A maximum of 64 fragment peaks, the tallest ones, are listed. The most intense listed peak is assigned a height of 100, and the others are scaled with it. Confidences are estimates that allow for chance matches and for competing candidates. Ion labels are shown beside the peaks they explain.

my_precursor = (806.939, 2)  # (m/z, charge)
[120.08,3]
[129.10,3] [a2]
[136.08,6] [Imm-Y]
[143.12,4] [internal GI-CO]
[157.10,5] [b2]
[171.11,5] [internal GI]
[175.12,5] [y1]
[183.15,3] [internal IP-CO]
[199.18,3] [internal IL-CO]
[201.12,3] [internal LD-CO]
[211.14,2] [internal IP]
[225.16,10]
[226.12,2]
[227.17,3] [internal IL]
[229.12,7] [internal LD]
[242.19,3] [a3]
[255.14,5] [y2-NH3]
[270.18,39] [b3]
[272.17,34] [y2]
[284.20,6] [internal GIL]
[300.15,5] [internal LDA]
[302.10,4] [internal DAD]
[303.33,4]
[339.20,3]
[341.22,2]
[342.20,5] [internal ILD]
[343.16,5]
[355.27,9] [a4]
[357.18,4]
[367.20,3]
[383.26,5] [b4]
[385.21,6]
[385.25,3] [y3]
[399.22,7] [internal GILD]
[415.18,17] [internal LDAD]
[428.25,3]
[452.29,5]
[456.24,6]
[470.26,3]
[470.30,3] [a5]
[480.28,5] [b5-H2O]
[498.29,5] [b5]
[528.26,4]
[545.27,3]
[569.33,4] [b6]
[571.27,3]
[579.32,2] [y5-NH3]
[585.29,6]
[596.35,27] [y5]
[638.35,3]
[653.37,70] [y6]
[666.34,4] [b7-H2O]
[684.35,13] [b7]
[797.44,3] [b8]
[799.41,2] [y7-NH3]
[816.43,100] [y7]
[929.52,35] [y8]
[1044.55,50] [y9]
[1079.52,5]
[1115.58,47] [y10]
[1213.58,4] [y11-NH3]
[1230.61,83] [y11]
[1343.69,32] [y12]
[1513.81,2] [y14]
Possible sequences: {"VGILDADIYGPNIPR": "55%", "VGLLDADIYGPNIPR": "40%"}
The sequence fits with Ile and with Leu.
Neutral mass: 1611.863 Da

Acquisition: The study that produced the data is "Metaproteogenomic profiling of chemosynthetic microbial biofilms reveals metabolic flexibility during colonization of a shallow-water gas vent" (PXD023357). The sample: organism: microbial mat metagenome (Epsilon- and Gammaproteobacteria); material: filamentous microbial biofilm; setting: shallow-water marine gas vent, about 3 m depth; extract: total protein, Laemmli buffer and urea, in-gel trypsin digest; method: label-free nanoLC-MS/MS, C18, Q Exactive HF, data-dependent acquisition. The protease used was trypsin.